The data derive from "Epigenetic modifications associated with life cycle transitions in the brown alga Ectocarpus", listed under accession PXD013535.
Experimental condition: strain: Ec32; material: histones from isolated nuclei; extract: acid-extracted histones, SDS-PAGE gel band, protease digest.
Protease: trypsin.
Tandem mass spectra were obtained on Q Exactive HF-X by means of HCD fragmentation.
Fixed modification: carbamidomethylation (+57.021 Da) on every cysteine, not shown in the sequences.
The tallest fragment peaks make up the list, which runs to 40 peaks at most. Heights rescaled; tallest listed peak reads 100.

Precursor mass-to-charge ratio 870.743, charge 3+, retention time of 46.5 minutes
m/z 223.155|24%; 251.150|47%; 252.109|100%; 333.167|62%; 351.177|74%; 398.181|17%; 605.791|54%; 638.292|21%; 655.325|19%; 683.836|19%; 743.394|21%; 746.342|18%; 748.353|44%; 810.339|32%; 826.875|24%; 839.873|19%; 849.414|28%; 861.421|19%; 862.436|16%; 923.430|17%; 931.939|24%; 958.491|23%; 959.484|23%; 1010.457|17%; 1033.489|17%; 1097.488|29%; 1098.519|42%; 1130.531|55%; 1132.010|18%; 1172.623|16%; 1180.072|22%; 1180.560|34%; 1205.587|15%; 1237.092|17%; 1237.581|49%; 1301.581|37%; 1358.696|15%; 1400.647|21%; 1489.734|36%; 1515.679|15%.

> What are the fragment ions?
y5 = 638.292 | y7 +GD = 810.339 | y8 +L = 923.430 | y9 +S = 1010.457 | y10 +S = 1097.488 | y12 +GF = 1301.581 | y13 +V = 1400.647 | y14 +D = 1515.679 | y15 2+ +H = 826.875 | y17 2+ +PL = 931.939 | y20 2+ +PYH = 1130.531 | y22 2+ +NV = 1237.092 | b2 +HN = 252.109 | b3 +V = 351.177 | b6 +PYH = 748.353 | b8 +PL = 958.491 | b10 2+ +HD = 605.791 | b11 2+ +V = 655.325 | b12 2+ +G = 683.836 | y7-CH4SO = 746.342 | y10-CH4SO = 1033.489 | y11-CH4SO = 1180.560 | y12-CH4SO = 1237.581 | b3-H2O = 333.167 | parent-CH4SO 3+ = 849.414 | internal-LH-CO = 223.155 | internal-LH = 251.150 | internal-PYH = 398.181

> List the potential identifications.
1) HNVPYHPLHDVGFSSLGDM[+15.9949]QSTR [99%]

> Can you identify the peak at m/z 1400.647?
The ion observed at m/z 1400.647 is y13. It represents the last 13 residues (VGFSSLGDMQSTR), charge 1+.

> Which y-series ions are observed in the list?
y5, y7, y8, y9, y10, y12, y13, y14, y15, y17, y20 and y22.

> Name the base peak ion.
mz=252.109; ion=b2; description=the first 2 residues (HN), charge 1+